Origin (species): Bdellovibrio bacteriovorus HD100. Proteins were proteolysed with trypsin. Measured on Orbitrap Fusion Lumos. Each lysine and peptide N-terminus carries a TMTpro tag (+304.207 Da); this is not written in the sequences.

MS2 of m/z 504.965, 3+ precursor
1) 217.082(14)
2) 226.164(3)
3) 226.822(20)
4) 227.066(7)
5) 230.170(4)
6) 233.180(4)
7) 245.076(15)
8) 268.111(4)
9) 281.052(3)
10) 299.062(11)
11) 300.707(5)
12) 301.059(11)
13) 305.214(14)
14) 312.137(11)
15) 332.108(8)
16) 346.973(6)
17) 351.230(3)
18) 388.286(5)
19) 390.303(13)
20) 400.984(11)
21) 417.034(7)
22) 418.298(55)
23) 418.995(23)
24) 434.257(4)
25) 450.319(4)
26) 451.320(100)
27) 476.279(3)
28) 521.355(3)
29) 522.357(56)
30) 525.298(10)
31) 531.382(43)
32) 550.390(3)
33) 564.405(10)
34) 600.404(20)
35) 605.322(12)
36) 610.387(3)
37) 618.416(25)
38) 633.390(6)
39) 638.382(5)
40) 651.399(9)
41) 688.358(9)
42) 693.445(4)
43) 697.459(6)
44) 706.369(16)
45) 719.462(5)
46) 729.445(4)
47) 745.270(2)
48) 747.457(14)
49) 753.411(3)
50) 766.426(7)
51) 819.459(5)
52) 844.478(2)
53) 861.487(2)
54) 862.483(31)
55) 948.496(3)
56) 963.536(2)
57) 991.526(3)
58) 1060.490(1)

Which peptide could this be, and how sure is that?
ILSEDEAK
Match probability: 99%
Close rivals: none

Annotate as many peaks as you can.
ion	m/z
y1	451.32
y1^2	226.16
y2	522.36
y3	651.40
y4	766.43
b1	418.30
b2	531.38
b3	618.42
b4	747.46
b5	862.48
b6	991.53
y3-H2O	633.39
b3-H2O	600.40
b4-H2O	729.45
b5-H2O	844.48
a1	390.30
a4	719.46
a6	963.54
internal SE	217.08
internal ED-H2O	227.07
internal ED	245.08
internal SED	332.11
cleaved tag	305.21

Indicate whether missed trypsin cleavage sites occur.
No.